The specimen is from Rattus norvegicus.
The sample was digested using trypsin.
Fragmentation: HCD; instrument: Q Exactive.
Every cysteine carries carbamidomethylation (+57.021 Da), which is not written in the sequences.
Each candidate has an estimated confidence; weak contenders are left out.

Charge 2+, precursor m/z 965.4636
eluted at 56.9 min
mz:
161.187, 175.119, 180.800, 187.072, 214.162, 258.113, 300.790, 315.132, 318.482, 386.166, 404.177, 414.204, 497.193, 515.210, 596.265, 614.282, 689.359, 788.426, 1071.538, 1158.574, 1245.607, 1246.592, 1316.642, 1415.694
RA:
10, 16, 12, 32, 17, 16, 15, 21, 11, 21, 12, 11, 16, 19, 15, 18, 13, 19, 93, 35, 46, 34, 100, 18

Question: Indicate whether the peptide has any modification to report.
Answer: No modifications to list.

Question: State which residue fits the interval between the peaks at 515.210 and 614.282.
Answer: Observed difference: 99.072. Matching residue: valine (V). Residue mass: 99.068.

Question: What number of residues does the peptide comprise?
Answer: Residue count: 19.

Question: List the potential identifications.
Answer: EAGEQVASSPADVAEKADR
How sure: very high, 99%

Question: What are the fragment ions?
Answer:
  1316.642 y13+
  1071.538 y10+
  1245.607 y12+
  1158.574 y11+
  187.072 int(GE)
  315.132 int(GEQ)
  386.166 int(AGEQ)
  788.426 y7+
  515.210 b5+
  614.282 b6+
  175.119 y1+
  596.265 b6-H2O+
  689.359 y6+